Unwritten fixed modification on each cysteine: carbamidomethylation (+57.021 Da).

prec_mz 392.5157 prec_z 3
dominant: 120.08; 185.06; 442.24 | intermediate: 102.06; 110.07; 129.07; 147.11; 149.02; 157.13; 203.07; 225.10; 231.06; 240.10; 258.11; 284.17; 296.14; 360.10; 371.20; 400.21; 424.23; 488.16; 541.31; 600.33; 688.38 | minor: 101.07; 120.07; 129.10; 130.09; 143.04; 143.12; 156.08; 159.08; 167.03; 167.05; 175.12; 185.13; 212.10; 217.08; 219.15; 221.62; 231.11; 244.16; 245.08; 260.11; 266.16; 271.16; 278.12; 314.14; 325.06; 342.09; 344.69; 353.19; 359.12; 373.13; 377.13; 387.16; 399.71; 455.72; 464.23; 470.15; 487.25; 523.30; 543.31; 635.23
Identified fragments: {"y1 +K": 147.11, "y2 +H": 284.17, "y3 +S": 371.20, "y4 +A": 442.24, "y4^2+": 221.62, "y5 +V": 541.31, "y5^2+": 271.16, "y6 +F": 688.38, "y6^2+": 344.69, "b2 +DD": 231.06, "b3 +E": 360.10, "b4 +Q": 488.16, "b5 +F": 635.23, "y1-18": 129.10, "y1-17": 130.09, "y2-18": 266.16, "y3-18": 353.19, "y4-18": 424.23, "y5-18": 523.30, "y7-18^2+": 399.71, "y7-17^2+": 400.21, "y8-18^2+": 464.23, "b3-18": 342.09, "b4-18": 470.15, "a2": 203.07, "int(AS)": 159.08, "int(DE-28)": 217.08, "int(SH)": 225.10, "int(EQ-18)": 240.10, "int(DE)": 245.08, "int(EQ)": 258.11, "int(ASH-18)": 278.12, "int(ASH)": 296.14, "int(DEQ)": 373.13, "Q immonium": 101.07, "E immonium": 102.06, "H immonium": 110.07, "F immonium": 120.08}
Proposed peptide: DDEQFVASHK
Confidence in the match: very strong
Next best: none in contention
Modified residues: none
Chemical formula: C50H74N14O19
Explained intensity: 70%
Backbone bonds with an ion: 8 of 9
Stretches of unproven order: none

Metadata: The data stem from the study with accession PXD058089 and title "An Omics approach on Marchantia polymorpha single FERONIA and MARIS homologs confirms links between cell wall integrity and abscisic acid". Sample: Marchantia polymorpha. The sample: run type: fraction series; material: thallus with rhizoids; pooled conditions: Tak-1, Tak-2, Mpfer-1, Mpmri-1; extract: strong cation exchange fractionation; fraction: SCX fraction 5. Digest: trypsin. MS2 spectra: HCD, acquired on Q Exactive Plus.